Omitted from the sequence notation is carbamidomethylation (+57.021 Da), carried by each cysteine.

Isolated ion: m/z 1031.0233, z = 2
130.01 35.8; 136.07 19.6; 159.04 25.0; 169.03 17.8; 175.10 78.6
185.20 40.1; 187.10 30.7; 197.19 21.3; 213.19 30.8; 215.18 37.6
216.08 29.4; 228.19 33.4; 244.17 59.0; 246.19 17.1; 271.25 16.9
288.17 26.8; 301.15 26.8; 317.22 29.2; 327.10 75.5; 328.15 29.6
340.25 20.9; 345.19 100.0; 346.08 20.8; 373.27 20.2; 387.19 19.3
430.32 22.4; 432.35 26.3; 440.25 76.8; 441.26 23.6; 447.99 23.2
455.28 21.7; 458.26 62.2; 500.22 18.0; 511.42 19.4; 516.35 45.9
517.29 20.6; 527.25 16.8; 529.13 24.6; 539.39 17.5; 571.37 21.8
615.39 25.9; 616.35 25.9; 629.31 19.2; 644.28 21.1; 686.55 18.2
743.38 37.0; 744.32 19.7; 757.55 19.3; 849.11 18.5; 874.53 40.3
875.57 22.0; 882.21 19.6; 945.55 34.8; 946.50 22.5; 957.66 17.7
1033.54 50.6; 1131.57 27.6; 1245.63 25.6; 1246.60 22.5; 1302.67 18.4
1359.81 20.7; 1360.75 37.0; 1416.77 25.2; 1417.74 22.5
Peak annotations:
y1 +R	175.10
y2 +A	246.19
y5 +AQA	516.35
y6 +V	615.39
y7 +A	686.55
y8 +G	743.38
y9 +M	874.53
y10 +A	945.55
y12 +VS	1131.57
y13 +N	1245.63
y14 +G	1302.67
y15 +G	1359.81
y16 +G	1416.77
b2 +GW	244.17
b3 +T	345.19
b4 +L	458.26
b6 +VS	644.28
y2-H2O	228.19
b3-H2O	327.10
b4-H2O	440.25
b5-H2O	539.39
a4	430.32
y3 or a3	317.22
immonium W	159.04
b4-H2O isotope	441.26
y5 isotope	517.29
y8 isotope	744.32
y9 isotope	875.57
y10 isotope	946.50
y13 isotope	1246.60
y16 isotope	1417.74
Call: GWTLVSGGGNVSAMGAVAQAAR isolated at M+1 (probable)
Modified residues: none; Calculated monoisotopic mass: 2059.0269 Da; Backbone bonds with an ion: 16 of 21; Measured neutral mass: 2060.032 Da (M+1 peak); Order taken from the database: G1-W2, V5-S6, V11-S12, A18-A20

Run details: The sample is from Mycolicibacterium smegmatis. The sample: material: whole cells; medium: Middlebrook 7H9; time: mid-exponential phase (OD600 0.8); genotype: wild type. The digestion used trypsin. Data acquired on Orbitrap Fusion. Low-resolution MS/MS; allow 0.5 m/z on fragment masses.